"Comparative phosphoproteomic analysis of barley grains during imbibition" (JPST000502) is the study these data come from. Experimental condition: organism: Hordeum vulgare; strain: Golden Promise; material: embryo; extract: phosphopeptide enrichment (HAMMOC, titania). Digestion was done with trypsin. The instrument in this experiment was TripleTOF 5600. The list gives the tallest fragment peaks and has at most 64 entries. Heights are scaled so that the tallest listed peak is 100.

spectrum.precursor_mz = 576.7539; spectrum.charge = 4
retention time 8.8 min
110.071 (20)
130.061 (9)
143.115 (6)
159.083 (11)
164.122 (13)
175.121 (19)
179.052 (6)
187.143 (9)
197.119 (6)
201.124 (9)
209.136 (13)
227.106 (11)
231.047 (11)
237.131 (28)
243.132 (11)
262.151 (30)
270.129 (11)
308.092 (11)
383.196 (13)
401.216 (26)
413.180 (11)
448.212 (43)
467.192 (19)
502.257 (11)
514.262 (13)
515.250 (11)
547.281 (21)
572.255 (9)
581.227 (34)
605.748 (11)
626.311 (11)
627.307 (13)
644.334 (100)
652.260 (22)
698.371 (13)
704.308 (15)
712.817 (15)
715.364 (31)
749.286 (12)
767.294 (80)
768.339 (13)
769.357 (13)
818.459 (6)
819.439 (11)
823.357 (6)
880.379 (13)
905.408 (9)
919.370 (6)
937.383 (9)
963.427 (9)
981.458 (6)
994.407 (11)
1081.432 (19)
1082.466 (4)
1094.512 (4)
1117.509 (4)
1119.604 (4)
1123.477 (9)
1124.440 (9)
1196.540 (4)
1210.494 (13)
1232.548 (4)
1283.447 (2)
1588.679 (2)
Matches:
  HVDDNADITLSC[Glutathione]APVGESR | 0.90
PTMs: glutathionylation on C12; Formula: C91H146N28O38S2; Theoretical neutral mass: 2302.9794 Da; Precursor error: +3.1 ppm; Neutral mass: 2302.986 Da
Annotated peaks: 110.071 immonium H, 175.121 y1, 201.124 internal LS, 209.136 a2, 237.131 b2, 262.151 y2, 448.212 y4, 467.192 b4, 547.281 y5, 572.255 p-H2O⁴⁺, 581.227 b5, 605.748 y9²⁺, 627.307 y6-NH3, 644.334 y6, 652.260 b6, 704.308 y11-NH3²⁺, 712.817 y11²⁺, 715.364 y7, 749.286 b7-H2O, 767.294 b7, 769.357 y12²⁺, 880.379 b8, 963.427 b9-H2O, 1094.512 b10, 1210.494 y9